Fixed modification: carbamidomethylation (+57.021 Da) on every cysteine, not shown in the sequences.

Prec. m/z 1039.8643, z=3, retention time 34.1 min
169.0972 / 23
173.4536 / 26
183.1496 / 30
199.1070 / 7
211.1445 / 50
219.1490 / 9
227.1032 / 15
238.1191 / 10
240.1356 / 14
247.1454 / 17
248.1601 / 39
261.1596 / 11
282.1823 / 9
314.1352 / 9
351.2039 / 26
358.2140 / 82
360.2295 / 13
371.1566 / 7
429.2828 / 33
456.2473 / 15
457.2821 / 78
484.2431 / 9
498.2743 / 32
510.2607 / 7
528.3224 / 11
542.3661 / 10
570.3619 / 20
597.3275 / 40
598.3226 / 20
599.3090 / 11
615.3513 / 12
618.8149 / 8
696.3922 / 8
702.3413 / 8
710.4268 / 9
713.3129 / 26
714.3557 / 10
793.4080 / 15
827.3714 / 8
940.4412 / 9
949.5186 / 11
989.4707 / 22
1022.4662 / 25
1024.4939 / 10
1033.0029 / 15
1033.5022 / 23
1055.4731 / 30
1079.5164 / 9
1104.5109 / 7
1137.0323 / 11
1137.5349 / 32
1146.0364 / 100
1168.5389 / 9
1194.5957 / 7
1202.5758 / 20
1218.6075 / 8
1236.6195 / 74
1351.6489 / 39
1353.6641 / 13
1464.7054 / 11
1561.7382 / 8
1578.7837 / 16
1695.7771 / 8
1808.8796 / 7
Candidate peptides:
1. VSAPLFVIPESGLNDNLN[Deamidated]GTERPVSFDTK, 90%
Modifications: deamidation on N18
Formula: C138H217N35O47
Monoisotopic mass: 3116.5666 Da
Error: +1.4 ppm
Explained intensity: 57%
Cleavages seen: 13 of 28
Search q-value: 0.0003
Protein match: Aspartate--ammonia ligase (asnA, P58824)
Precursor neutral mass: 3116.571 Da
Identified fragments: 248.1601 [y(2)]; 510.2607 [y(4)]; 793.4080 [y(7)]; 949.5186 [y(8)]; 1236.6195 [y(11)]; 618.8149 [y(11)^2+]; 1351.6489 [y(12)]; 1464.7054 [y(13)]; 1578.7837 [y(14)]; 989.4707 [y(18)^2+]; 1033.0029 [y(19)^2+]; 1146.0364 [y(21)^2+]; 1202.5758 [y(22)^2+]; 615.3513 [b(6)]; 1218.6075 [y(11)-18]; 1561.7382 [y(14)-17]; 1024.4939 [y(19)-17^2+]; 1137.0323 [y(21)-18^2+]; 1137.5349 [y(21)-17^2+]; 169.0972 [b(2)-18]; 240.1356 [b(3)-18]; 282.1823 [internal APL]; 314.1352 [internal PES]; 358.2140 [internal PLF]; 360.2295 [internal LFV]; 371.1566 [internal PESG]; 457.2821 [internal PLFV]; 484.2431 [internal PESGL]; 570.3619 [internal PLFVI]; 1033.5022 [y(19)^2+ M+1]

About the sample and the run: The biological source of the sample is Fusobacterium nucleatum subsp. nucleatum ATCC 23726. Sample details: strain: ATCC 23726. For digestion, trypsin was used. Instrument and fragmentation method: Orbitrap Fusion, HCD.